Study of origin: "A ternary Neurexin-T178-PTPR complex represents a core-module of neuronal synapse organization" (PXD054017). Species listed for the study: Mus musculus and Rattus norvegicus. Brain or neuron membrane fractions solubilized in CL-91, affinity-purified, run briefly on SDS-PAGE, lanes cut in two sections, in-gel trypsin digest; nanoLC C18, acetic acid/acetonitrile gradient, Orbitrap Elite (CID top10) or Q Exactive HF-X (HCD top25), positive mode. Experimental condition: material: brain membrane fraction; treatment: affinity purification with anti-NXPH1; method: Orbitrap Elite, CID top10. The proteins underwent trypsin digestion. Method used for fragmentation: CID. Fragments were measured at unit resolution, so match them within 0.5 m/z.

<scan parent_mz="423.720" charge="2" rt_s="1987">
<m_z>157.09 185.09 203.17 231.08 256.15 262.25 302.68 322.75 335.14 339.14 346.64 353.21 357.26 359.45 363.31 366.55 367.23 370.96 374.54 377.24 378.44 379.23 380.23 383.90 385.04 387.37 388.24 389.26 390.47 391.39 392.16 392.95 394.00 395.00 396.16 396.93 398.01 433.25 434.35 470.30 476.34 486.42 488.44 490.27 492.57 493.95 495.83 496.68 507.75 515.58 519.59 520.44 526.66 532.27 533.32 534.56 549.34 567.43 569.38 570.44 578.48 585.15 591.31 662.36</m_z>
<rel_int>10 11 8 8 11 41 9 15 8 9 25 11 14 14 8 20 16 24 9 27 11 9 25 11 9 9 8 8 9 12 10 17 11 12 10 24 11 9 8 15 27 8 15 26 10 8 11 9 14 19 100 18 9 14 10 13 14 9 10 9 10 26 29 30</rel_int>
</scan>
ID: (fo)-TLQVDSR
Confidence: highly likely, 90%
Competing matches: none
Elemental formula: C34H59N11O14
Monoisotopic mass: 845.4243 Da
Share of listed intensity explained: 12%
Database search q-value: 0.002
Observed mass: 845.425 Da
Order taken from the database: T1-Q3, S6-R7
Peak annotations:
- y2, 262.25
- b3-H2O, 353.21
- y3, 377.24
- b4, 470.30
- y4, 476.34